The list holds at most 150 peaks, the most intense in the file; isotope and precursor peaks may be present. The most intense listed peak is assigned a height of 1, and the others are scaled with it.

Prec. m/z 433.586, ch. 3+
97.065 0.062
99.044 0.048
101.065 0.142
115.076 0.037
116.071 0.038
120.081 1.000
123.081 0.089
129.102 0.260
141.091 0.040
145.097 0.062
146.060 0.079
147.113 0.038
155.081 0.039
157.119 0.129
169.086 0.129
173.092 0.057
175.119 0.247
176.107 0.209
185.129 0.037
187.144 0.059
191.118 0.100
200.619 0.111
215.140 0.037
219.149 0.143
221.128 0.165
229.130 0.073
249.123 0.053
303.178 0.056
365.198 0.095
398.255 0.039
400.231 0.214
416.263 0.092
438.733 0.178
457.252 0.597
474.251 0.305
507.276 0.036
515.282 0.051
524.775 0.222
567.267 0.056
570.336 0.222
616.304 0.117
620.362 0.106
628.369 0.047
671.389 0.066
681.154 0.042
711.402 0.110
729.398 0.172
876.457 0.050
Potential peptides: {"VKASELTLGPQR": "99%"}
Calculated monoisotopic mass: 1297.7354 Da
Intensity explained: 28%
Bonds covered: 7 of 11
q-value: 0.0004
Observed mass: 1297.736 Da
Residues whose order the peaks leave open: V1-E5
Identified fragments:
y4 457.252
y1 175.119
y5 570.336
y3 400.231
y3++ 200.619
b7-H2O 711.402
y4++ 229.130
y6 671.389
y2 303.178
b5 515.282
b6 628.369

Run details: Source organism: Xenopus laevis. Digested with trypsin. MS/MS acquired on Q Exactive.